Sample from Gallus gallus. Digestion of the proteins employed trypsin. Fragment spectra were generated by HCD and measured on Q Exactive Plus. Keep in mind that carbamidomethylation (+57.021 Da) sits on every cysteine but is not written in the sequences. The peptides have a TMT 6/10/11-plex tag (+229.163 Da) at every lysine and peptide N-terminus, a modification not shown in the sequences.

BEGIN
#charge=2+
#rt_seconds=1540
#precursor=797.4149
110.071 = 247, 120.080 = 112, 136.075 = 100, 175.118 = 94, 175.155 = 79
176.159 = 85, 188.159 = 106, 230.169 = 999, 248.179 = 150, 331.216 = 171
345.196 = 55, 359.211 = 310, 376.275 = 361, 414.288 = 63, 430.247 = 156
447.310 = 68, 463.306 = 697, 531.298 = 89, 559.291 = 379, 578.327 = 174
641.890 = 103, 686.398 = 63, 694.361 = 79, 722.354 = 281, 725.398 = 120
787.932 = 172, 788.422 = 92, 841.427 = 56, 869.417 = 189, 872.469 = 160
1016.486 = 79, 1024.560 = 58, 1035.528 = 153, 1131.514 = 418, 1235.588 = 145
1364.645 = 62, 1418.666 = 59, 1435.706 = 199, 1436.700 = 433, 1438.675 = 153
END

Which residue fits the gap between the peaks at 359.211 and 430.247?
The residue matching the gap of 71.036 is alanine (A), residue mass 71.037.

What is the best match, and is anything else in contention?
{"EAEYFFDSK": "near certain, 99%"}

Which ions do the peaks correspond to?
ion	m/z
cleaved tag	230.17
y2	463.31
b7	1131.51
b3	559.29
y1	376.28
b1	359.21
b4	722.35
b5	869.42
y3	578.33
a1	331.22
y5	872.47
b2	430.25
y6	1035.53
y4	725.40
immonium F	120.08
immonium Y	136.08
a3	531.30
a4	694.36
b6	1016.49
a5	841.43

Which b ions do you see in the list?
b1, b2, b3, b4, b5, b6 and b7.

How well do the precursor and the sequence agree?
Calculated m/z 797.4137 implies an error of +1.5 ppm.

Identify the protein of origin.
Terminal uridylyl transferase 4 (ZCCHC11, A0A8V1A0M0), residues 1237 to 1245.